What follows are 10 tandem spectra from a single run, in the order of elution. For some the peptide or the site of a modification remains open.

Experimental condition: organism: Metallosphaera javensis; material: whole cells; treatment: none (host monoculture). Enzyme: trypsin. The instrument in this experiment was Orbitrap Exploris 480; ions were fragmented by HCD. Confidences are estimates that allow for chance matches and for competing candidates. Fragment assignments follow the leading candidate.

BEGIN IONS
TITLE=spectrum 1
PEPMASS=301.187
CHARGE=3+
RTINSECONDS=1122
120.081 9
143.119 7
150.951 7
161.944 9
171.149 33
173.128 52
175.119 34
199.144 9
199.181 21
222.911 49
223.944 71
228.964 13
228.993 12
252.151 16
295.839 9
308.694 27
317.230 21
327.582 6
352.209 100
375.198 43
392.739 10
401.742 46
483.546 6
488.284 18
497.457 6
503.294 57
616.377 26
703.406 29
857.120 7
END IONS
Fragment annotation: {"y6^2": 352.209, "y4": 503.294, "y7^2": 401.742, "y1": 175.119, "a2": 171.149, "y6": 703.406, "y5^2": 308.694, "y5": 616.377, "y2": 317.230, "y4^2": 252.151, "y7-H2O^2": 392.739, "b2": 199.144}
Interpretation: VVSLGEK[Methyl]R
Confidence in the match: good
Competing matches: none in contention
Elemental formula: C39H72N12O12
Precursor neutral mass: 900.539 Da

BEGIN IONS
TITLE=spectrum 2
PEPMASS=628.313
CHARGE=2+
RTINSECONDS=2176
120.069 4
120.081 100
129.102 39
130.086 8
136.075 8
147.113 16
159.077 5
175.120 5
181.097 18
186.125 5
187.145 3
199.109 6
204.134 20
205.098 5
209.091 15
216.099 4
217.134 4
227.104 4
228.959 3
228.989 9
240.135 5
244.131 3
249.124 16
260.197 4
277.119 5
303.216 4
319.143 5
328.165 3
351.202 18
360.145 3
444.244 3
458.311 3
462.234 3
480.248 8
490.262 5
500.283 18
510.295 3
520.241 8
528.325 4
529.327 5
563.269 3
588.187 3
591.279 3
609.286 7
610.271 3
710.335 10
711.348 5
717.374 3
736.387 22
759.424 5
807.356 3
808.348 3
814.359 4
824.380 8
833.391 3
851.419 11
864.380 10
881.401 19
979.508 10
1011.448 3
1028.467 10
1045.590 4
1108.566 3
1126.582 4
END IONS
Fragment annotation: {"imm F": 120.081, "y1-H2O": 129.102, "y6": 736.387, "y1": 147.113, "a2": 249.124, "y7": 851.419, "y8": 979.508, "b4": 520.241, "y1-NH3": 130.086, "imm Y": 136.075, "b2": 277.119, "y8^2": 490.262, "y2": 260.197, "y4": 510.295, "y9": 1108.566, "y7-H2O": 833.391}
Interpretation: FEKDPESYLK
Confidence in the match: firm
Competing matches: none in contention
Elemental formula: C58H86N12O19
Precursor neutral mass: 1254.611 Da

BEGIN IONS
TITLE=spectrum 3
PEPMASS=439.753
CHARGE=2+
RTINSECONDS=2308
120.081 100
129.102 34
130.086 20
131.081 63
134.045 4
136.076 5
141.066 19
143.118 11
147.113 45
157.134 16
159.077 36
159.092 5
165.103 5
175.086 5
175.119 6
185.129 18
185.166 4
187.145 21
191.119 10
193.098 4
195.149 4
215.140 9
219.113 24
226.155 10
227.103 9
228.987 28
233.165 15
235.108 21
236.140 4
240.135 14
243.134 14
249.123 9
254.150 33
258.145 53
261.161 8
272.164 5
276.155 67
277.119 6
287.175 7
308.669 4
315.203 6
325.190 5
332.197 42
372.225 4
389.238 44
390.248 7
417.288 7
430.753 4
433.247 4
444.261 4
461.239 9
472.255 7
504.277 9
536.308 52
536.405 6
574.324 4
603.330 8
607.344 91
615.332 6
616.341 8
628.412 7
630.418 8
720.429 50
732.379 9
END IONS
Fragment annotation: none
Interpretation: no reliable match
Precursor neutral mass: 877.491 Da

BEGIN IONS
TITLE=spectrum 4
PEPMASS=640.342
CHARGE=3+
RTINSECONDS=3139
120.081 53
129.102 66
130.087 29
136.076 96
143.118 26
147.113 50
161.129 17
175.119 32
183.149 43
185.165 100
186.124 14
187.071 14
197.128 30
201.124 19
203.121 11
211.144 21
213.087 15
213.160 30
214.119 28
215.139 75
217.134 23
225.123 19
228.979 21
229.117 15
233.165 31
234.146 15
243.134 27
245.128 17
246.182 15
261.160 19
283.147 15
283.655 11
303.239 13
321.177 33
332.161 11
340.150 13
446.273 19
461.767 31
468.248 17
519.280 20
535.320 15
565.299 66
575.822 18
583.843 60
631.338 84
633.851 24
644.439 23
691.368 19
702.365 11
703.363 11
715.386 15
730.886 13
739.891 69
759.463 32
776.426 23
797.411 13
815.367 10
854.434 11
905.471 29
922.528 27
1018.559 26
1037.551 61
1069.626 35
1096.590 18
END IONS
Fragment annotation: {"imm Y": 136.076, "y1-H2O": 129.102, "y1": 147.113, "y6": 759.463, "y1-NH3": 130.087, "b3": 214.119, "y11^2": 633.851, "y9": 1096.590, "y2": 246.182, "a3": 186.124, "y13-NH3^2": 730.886}
Interpretation: GGVIDPNGLSYSK[Methyl]LEEVK
Confidence in the match: speculative
Competing matches: GGVIDPNGLSYSKLE[Methyl]EVK, speculative; GGVIDPNGLSYSKLEE[Methyl]VK, speculative
Precursor neutral mass: 1918.004 Da

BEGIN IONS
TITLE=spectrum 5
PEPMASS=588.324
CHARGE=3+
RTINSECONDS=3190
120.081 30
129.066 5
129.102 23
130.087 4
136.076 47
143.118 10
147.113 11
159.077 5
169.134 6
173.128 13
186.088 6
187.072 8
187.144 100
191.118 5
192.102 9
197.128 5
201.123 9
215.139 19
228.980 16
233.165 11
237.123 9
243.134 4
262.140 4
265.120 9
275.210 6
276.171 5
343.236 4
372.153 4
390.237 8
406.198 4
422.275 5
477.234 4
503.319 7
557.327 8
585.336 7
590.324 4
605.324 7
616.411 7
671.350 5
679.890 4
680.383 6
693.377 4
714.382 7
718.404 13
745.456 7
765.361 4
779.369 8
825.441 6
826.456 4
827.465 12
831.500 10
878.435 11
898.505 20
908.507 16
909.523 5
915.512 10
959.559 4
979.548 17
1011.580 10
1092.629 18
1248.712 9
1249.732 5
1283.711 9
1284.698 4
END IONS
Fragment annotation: none
Interpretation: no confident match
Precursor neutral mass: 1761.950 Da

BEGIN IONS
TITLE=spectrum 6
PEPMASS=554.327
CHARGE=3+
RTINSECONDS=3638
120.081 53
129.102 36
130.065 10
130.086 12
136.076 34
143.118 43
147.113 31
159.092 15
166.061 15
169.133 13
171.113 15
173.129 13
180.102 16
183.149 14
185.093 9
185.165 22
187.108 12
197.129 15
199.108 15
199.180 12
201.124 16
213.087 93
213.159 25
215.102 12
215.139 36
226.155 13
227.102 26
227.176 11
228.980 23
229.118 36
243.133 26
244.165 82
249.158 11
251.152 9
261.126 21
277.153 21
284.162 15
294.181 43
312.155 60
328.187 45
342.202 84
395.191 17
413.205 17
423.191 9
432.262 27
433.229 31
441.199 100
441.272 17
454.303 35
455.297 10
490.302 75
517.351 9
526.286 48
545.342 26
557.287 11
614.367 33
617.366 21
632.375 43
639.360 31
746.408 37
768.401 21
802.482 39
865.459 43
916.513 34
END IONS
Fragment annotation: {"y2": 244.165, "imm F": 120.081, "b6": 632.375, "b8": 802.482, "y6": 746.408, "y1-H2O": 129.102, "y4": 454.303, "imm Y": 136.076, "y8": 916.513, "b6-H2O": 614.367, "y1": 147.113, "b4": 432.262, "b5": 545.342, "y5": 617.366, "b2-NH3": 197.129, "y2-H2O": 226.155, "y1-NH3": 130.086, "a5": 517.351}
Interpretation: K[Methyl]AFAISLGIEYPLPK
Confidence in the match: good
Competing matches: none in contention
Elemental formula: C81H129N17O20
Precursor neutral mass: 1659.959 Da

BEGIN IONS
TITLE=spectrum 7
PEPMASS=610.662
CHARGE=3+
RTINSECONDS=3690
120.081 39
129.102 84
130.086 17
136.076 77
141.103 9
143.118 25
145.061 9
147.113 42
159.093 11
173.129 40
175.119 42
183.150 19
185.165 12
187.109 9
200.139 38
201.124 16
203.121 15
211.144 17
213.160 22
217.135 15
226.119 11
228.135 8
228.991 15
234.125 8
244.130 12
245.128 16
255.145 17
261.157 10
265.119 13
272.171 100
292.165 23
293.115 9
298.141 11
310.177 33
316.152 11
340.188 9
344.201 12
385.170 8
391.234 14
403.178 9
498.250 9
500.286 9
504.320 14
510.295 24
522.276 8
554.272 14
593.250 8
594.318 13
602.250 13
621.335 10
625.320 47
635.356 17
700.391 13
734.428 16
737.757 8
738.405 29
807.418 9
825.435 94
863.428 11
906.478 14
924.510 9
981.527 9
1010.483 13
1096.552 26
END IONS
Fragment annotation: {"y7": 825.435, "y1-H2O": 129.102, "imm Y": 136.076, "y5": 625.320, "y1": 147.113, "y2": 310.177, "y6": 738.405, "y10": 1096.552, "y4": 510.295, "b2": 292.165, "y1-NH3": 130.086, "b5": 635.356, "b6": 734.428, "b8": 906.478, "b3": 391.234, "b4": 504.320, "GVS internal": 244.130, "VIM internal": 344.201, "GVS-H2O internal": 226.119, "SLD-H2O internal": 298.141, "SLD internal": 316.152, "y9": 981.527, "y8": 924.510, "y7-H2O": 807.418}
Interpretation: YKVIMVN[Deamidated]GVSLDSLYK
Confidence in the match: good
Competing matches: none in contention
Elemental formula: C84H136N18O25S
Precursor neutral mass: 1828.964 Da

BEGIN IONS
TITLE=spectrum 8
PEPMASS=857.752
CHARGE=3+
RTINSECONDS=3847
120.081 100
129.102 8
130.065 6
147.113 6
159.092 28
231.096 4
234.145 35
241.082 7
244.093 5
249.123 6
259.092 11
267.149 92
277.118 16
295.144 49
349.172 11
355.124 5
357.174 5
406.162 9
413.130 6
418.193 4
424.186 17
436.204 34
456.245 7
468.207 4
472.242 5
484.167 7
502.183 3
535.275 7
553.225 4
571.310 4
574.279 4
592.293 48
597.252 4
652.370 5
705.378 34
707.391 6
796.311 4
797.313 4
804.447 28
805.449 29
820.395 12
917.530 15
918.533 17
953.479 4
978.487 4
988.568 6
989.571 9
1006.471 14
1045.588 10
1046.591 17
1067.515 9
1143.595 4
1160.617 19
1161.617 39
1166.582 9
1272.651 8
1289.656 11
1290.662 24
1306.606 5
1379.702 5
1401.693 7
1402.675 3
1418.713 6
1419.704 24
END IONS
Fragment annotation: {"imm W": 159.092, "b8": 1006.471, "b7": 820.395, "y9": 1166.582, "y8": 1067.515, "y1-H2O": 129.102, "y1": 147.113, "y5": 652.370, "y11": 1379.702, "b10": 1306.606, "a8": 978.487, "y7": 953.479}
Interpretation: RADYVTNWWNVVNWDYAEK[Methyl]K
Confidence in the match: speculative
Competing matches: RADYVTNWWNVVNWDYAE[Methyl]KK, speculative
Precursor neutral mass: 2570.234 Da

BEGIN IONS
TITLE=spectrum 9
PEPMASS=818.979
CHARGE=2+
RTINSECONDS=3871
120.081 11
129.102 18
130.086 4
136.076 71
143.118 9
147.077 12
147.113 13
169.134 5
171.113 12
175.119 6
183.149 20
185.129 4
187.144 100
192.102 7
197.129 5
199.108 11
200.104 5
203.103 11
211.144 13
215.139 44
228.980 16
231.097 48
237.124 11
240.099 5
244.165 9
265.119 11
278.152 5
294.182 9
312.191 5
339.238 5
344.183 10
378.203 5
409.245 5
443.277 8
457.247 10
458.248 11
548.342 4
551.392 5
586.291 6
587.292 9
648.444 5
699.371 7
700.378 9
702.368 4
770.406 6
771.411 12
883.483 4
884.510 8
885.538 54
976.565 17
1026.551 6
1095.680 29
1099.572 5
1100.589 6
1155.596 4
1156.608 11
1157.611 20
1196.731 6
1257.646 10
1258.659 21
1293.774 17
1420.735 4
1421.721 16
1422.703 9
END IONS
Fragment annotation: {"y8": 885.538, "b2": 231.097, "y10": 1095.680, "y12": 1293.774, "y1": 147.077, "a2": 203.103, "b3": 344.183, "LPT-H2O internal": 294.182, "y8^2": 443.277, "y11": 1196.731, "PVK[Methyl] internal": 339.238, "LPTP internal": 409.245, "PVK[Methyl]VL internal": 551.392, "PIPVK[Methyl]V internal": 648.444, "LPT internal": 312.191, "y10^2": 548.342}
Interpretation: TELPTPIPVK[Methyl]VLSTQ
Confidence in the match: speculative
Competing matches: none in contention
Precursor neutral mass: 1635.943 Da

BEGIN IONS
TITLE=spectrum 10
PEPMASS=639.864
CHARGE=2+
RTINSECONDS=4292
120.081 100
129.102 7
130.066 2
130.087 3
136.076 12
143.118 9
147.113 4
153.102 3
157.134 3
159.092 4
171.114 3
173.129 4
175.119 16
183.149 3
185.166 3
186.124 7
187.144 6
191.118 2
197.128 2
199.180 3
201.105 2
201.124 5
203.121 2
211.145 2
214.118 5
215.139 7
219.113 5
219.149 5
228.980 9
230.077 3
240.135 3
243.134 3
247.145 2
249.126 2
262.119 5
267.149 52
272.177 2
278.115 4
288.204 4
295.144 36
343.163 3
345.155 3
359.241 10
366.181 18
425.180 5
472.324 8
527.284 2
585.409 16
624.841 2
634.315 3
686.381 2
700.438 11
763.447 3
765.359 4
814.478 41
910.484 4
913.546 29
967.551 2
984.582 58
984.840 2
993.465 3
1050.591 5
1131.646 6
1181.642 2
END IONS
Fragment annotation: none
Interpretation: not identified
Precursor neutral mass: 1277.713 Da